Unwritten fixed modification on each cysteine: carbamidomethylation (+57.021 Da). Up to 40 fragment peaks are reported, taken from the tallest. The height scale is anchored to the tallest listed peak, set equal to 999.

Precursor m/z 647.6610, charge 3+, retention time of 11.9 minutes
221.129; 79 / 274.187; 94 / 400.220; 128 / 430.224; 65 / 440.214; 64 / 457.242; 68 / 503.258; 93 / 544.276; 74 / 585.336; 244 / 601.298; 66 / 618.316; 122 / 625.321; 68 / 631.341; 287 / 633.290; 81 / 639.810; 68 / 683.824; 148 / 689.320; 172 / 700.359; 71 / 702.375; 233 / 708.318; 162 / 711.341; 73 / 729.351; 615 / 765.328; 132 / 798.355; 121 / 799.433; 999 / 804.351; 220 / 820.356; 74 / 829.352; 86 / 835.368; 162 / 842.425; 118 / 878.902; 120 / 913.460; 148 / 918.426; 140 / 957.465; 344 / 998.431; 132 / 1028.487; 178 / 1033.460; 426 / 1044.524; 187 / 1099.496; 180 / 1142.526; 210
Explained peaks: 631.341 = y6, 702.375 = y7 +A, 799.433 = y8 +P, 400.220 = y8(2+), 913.460 = y9 +N, 457.242 = b5, 544.276 = b6 +S, 601.298 = b7 +G, 729.351 = b8 +Q, 842.425 = b9 +I, 957.465 = b10 +D, 1028.487 = b11 +A, 1142.526 = b12 +N, 440.214 = b5-NH3, 711.341 = b8-H2O
Plausible peptides: {"KAADASGQIDANPAGEQGLK": "high, 99%"}
PTMs: none
Calculated mass: 1939.9599 Da
Precursor mass error: +0.6 ppm
Share of listed intensity explained: 51%
Residues whose order the peaks leave open: K1-A5, G15-K20

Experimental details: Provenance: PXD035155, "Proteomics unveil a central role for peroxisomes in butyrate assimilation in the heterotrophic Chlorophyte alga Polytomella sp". Origin (species): Polytomella sp. SAG 198.80. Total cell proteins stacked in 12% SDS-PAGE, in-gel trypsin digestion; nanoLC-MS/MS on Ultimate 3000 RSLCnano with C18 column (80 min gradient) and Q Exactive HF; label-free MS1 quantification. Recorded for this sample: strain: SAG 198.80; material: cells; medium: HAP medium with acetate (1 gC/L); time: exponential growth phase. Digestion: trypsin. Run on Q Exactive HF.